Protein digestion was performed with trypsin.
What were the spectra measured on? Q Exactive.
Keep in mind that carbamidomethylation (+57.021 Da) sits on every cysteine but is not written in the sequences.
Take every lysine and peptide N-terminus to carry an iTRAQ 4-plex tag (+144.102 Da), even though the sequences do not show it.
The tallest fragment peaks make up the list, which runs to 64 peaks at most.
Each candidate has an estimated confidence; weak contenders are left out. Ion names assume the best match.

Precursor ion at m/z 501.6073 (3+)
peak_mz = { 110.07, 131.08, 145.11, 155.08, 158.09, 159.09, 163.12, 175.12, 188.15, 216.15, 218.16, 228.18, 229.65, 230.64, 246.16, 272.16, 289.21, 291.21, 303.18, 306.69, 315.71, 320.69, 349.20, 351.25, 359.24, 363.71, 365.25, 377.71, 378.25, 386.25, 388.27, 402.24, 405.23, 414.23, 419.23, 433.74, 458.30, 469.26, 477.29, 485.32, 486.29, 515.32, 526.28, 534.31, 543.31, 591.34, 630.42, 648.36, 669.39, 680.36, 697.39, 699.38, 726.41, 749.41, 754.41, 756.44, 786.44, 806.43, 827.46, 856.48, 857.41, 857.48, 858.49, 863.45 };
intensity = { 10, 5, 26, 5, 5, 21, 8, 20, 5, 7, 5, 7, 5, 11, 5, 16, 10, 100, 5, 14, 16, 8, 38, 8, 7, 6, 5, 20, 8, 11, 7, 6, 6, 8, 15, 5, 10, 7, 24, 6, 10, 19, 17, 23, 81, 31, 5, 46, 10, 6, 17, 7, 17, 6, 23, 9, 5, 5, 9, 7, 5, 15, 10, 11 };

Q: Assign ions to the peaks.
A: 291.21: y1, 477.29: y2, 534.31: y3, 591.34: y4, 648.36: y5, 749.41: y6, 806.43: y7, 863.45: y8, 486.29: b4, 543.31: b5, 272.16: b5^2, 320.69: b6^2, 697.39: b7, 349.20: b7^2, 754.41: b8, 377.71: b8^2, 230.64: y2-17^2, 469.26: b4-17, 526.28: b5-17, 680.36: b7-17, 419.23: b9-18^2, 458.30: a4, 515.32: a5, 669.39: a7, 726.41: a8, 155.08: int(GP), 159.09: immonium W, 145.11: whole tag

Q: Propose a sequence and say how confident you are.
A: RGGAGPGGTGGGWK [99%]